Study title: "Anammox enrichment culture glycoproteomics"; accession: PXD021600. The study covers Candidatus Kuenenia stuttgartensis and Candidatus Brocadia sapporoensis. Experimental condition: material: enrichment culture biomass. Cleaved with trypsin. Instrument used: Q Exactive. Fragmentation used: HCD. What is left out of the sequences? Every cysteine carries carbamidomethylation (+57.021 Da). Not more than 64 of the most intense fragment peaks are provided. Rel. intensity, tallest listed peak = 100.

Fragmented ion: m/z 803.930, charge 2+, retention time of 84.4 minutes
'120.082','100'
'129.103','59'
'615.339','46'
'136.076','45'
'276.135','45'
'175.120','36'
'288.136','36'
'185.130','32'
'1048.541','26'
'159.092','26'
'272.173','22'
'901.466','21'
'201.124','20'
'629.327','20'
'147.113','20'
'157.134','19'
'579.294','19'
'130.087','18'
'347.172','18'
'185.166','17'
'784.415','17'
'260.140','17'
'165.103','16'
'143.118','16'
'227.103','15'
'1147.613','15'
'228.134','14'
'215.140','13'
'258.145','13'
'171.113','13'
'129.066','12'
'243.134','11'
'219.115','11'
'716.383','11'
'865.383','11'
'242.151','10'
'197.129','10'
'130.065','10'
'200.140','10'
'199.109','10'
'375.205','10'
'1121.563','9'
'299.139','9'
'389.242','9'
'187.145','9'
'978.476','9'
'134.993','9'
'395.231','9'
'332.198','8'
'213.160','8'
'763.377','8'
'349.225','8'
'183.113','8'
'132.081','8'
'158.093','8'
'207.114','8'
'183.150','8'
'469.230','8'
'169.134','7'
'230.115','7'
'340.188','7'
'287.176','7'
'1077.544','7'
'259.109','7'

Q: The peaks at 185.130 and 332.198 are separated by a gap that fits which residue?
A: Measured gap 147.068 versus residue mass 147.068: a match to phenylalanine (F).

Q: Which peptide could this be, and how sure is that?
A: IAFQVFGQTPELEK
Assignment confidence: 99%
Runners-up: none

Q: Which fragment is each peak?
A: 120.082 -> imm F; 129.103 -> y1-H2O+; 130.087 -> y1-NH3+; 147.113 -> y1+; 157.134 -> a2+; 185.130 -> b2+; 258.145 -> y2-H2O+; 332.198 -> b3+; 340.188 -> PEL internal; 347.172 -> AFQ internal; 375.205 -> FQV internal; 389.242 -> y3+; 469.230 -> PELE internal; 615.339 -> y5+; 629.327 -> y11-H2O++; 716.383 -> y6+; 901.466 -> y8+; 1048.541 -> y9+; 1147.613 -> y10+

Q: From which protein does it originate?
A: Peptidyl-prolyl cis-trans isomerase ppiD (ppiD, Q1Q206, Kuenenia stuttgartiensis), residues 105 to 118.